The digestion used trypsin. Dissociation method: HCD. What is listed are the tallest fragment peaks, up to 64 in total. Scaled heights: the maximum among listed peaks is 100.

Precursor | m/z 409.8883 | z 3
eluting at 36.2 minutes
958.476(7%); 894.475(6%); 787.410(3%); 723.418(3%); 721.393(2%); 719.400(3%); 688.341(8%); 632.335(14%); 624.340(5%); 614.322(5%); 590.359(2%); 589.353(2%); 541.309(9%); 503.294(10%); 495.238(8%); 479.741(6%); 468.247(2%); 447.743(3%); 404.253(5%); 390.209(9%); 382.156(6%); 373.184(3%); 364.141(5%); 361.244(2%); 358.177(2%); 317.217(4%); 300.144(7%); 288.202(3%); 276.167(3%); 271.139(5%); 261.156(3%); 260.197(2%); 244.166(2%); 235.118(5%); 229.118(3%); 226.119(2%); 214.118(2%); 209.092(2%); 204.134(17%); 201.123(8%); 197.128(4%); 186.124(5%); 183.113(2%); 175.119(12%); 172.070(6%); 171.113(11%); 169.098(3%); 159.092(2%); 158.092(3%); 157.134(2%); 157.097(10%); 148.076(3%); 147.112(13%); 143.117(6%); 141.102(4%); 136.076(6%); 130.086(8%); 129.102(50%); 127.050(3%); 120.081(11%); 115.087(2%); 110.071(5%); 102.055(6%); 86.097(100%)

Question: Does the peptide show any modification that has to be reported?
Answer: Yes, record oxidation on M7.

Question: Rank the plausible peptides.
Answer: LGVGNVM(ox)HSIGK (0.99)

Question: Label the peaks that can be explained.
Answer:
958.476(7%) y9; 894.475(6%) y9-CH4SO; 787.410(3%) y7; 723.418(3%) y7-CH4SO; 721.393(2%) ?; 719.400(3%) ?; 688.341(8%) y6; 632.335(14%) ?; 624.340(5%) ?; 614.322(5%) ?; 590.359(2%) ?; 589.353(2%) ?; 541.309(9%) y5; 503.294(10%) ?; 495.238(8%) ?; 479.741(6%) y9^2; 468.247(2%) ?; 447.743(3%) y9-CH4SO^2; 404.253(5%) y4; 390.209(9%) ?; 382.156(6%) ?; 373.184(3%) ?; 364.141(5%) ?; 361.244(2%) ?; 358.177(2%) ?; 317.217(4%) y3; 300.144(7%) ?; 288.202(3%) ?; 276.167(3%) ?; 271.139(5%) internal-VGN; 261.156(3%) ?; 260.197(2%) ?; 244.166(2%) ?; 235.118(5%) ?; 229.118(3%) ?; 226.119(2%) ?; 214.118(2%) internal-NV; 209.092(2%) ?; 204.134(17%) y2; 201.123(8%) internal-SI; 197.128(4%) ?; 186.124(5%) y2-H2O; 183.113(2%) internal-SI-H2O; 175.119(12%) ?; 172.070(6%) internal-GN; 171.113(11%) b2; 169.098(3%) ?; 159.092(2%) ?; 158.092(3%) ?; 157.134(2%) ?; 157.097(10%) internal-GV; 148.076(3%) ?; 147.112(13%) y1; 143.117(6%) a2; 141.102(4%) ?; 136.076(6%) ?; 130.086(8%) y1-NH3; 129.102(50%) y1-H2O; 127.050(3%) ?; 120.081(11%) ?; 115.087(2%) ?; 110.071(5%) imm(H); 102.055(6%) ?; 86.097(100%) imm(L/I)

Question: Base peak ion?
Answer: The ion imm(L/I) accounts for m/z 86.097: the immonium ion of leucine or isoleucine.

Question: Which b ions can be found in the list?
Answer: b2.